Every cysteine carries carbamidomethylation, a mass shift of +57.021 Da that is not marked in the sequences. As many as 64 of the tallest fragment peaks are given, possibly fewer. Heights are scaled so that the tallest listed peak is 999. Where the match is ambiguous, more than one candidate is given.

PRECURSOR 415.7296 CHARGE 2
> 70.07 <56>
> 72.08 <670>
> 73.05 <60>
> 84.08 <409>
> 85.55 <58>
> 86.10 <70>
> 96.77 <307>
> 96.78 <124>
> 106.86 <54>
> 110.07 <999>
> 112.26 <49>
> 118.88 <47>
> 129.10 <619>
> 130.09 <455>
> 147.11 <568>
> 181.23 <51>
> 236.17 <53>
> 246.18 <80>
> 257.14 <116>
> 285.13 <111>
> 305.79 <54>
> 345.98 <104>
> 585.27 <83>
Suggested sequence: KFDGHVK [long shot, 35%] / something unlisted [likely, 65%]
Precursor neutral mass: 829.445 Da
Ion assignments: 72.08 imm(V); 84.08 imm(K-NH3); 110.07 imm(H); 129.10 y1-H2O; 130.09 y1-NH3; 147.11 y1; 246.18 y2; 585.27 b5

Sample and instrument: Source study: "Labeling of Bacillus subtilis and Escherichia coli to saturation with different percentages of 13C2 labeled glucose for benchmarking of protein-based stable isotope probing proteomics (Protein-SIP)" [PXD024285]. Species listed for the study: Escherichia coli and Bacillus subtilis subsp. subtilis 6051-HGW. Conditions of this sample: strain: K12; material: cells; medium: M9 minimal medium with glucose; treatment: glucose-2-13C labeling; dose: 0% 13C2 glucose (natural abundance). The digesting enzyme was trypsin. Which instrument and fragmentation? Q Exactive Plus and HCD.